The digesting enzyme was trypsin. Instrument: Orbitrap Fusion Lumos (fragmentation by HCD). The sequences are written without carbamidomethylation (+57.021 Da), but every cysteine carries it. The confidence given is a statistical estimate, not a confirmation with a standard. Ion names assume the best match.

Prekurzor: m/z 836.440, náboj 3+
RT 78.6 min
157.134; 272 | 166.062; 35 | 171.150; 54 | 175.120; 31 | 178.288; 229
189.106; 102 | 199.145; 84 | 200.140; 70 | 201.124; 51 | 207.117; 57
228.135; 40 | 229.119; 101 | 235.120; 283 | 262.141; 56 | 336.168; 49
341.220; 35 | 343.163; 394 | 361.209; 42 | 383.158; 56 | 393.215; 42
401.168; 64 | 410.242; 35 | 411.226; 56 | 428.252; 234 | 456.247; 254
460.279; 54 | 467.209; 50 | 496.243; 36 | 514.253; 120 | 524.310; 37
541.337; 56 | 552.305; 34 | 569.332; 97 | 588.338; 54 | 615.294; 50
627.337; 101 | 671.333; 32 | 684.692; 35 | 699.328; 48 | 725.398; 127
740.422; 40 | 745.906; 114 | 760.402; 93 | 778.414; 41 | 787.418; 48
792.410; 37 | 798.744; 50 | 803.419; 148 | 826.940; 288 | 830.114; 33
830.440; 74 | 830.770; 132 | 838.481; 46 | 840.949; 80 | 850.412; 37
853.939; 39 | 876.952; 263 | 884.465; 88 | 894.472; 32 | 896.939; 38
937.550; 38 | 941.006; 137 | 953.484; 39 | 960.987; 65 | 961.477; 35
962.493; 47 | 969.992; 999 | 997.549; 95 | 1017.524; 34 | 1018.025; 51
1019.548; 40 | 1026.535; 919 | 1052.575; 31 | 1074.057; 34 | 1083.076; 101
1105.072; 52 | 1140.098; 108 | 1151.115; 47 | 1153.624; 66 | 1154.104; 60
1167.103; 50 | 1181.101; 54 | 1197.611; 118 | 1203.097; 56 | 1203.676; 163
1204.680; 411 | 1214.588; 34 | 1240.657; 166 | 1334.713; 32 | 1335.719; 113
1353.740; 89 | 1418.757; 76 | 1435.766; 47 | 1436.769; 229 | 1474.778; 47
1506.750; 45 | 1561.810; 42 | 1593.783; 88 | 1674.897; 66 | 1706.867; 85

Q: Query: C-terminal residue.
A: Lysine, written K.

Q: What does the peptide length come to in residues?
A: It contains 21 residues.

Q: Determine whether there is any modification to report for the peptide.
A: None to report.

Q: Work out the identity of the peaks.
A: 262.141 y2 | 361.209 y3 | 460.279 y4 | 588.338 y5 | 725.398 y6 | 838.481 y7 | 937.550 y8 | 1052.575 y9 | 1153.624 y10 | 1240.657 y11 | 1353.740 y12 | 745.906 y13^2 | 803.419 y14^2 | 876.952 y15^2 | 969.992 y16^2 | 1026.535 y17^2 | 1083.076 y18^2 | 1140.098 y19^2 | 760.402 y19^3 | 1197.611 y20^2 | 798.744 y20^3 | 229.119 b2 | 343.163 b3 | 456.247 b4 | 569.332 b5 | 1074.057 b18^2 | 1181.101 b20^2 | 960.987 y16-H2O^2 | 961.477 y16-NH3^2 | 1018.025 y17-NH3^2 | 552.305 b5-NH3 | 884.465 b7-H2O | 201.124 a2 | 428.252 a4 | 541.337 a5 | 830.440 p-H2O^3 | 830.770 p-NH3^3 | 171.150 VV-CO internal | 199.145 VV internal | 200.140 NI-CO internal | 228.135 NI internal | 341.220 NII internal

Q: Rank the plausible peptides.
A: LDNIIWFDHLSTDVIHQVVDK
Confidence: 0.99
Other candidates: none found